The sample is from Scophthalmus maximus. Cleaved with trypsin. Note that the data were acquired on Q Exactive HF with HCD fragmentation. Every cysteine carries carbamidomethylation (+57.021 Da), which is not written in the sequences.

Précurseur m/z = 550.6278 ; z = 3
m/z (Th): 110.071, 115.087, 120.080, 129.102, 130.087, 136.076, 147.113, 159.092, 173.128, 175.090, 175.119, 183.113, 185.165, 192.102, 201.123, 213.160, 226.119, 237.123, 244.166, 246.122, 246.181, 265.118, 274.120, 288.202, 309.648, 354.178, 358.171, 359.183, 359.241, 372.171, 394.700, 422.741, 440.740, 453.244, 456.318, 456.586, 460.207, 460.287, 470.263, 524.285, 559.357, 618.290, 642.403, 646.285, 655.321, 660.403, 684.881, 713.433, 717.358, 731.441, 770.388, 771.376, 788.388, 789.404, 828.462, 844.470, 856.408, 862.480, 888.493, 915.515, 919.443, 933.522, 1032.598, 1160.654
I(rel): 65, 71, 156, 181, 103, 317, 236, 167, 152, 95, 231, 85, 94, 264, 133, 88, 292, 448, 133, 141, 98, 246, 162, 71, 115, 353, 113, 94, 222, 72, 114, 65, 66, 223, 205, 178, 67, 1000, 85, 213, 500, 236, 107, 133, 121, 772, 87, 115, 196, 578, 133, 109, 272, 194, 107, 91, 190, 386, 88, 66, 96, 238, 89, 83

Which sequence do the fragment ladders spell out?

Precursor (3+) at m/z 550.6278: neutral mass 1648.862 Da.

y ions in order from the C-terminus, measured from water plus a proton (19.018):
y1 175.119: +156.101 = R
y2 288.202: +113.083 = L/I
y3 359.241: +71.039 = A
y4 460.287: +101.046 = T
y5 559.357: +99.070 = V
y6 660.403: +101.046 = T
y7 731.441: +71.038 = A
y8 862.480: +131.039 = M
y9 933.522: +71.042 = A
y10 1032.598: +99.076 = V
y11 1160.654: +128.056 = Q
MH+ - last y ion: 489.21 = a gap that this step does not resolve

Starting from a proton (1.007), the b series reads from the N-terminus:
b2 265.118: +264.111 = possibly T + Y
b? 618.290: +353.172 = a gap that this step does not resolve
b? 717.358: +99.068 = V
b? 788.388: +71.030 = A
b? 919.443: +131.055 = M

The complement of y 1160.654 lies 225.10 from b 265.118: possibly P + Q

From these steps alone: (264.111 Da)(225.10 Da)QVAMATVTALR. L is written for L/I.

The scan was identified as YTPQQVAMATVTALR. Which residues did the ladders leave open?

- YT: calculated 264.111, observed 264.111
- PQ: calculated 225.111, observed 225.10
Calculated mass 1648.861 Da; observed 1648.862 Da.

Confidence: almost certain
Assigned peaks: Imm-Y at 136.08, int TV-CO at 173.13, y1 at 175.12, int TV-H2O at 183.11, int TV at 201.12, int PQ at 226.12, a2 at 237.12, b2 at 265.12, int AMA at 274.12, y2 at 288.20, int PQQ at 354.18, y3 at 359.24, y8-H2O^2+ at 422.74, int PQQV at 453.24, y4 at 460.29, int PQQVA at 524.29, y5 at 559.36, b5 at 618.29, y6-H2O at 642.40, int PQQVAM at 655.32, y6 at 660.40, y13-NH3^2+ at 684.88, y7-H2O at 713.43, b6 at 717.36, y7 at 731.44, b7-H2O at 770.39, b7-NH3 at 771.38, b7 at 788.39, y8-H2O at 844.47, y8 at 862.48, y9-H2O at 915.52, b8 at 919.44, y9 at 933.52, y10 at 1032.60, y11 at 1160.65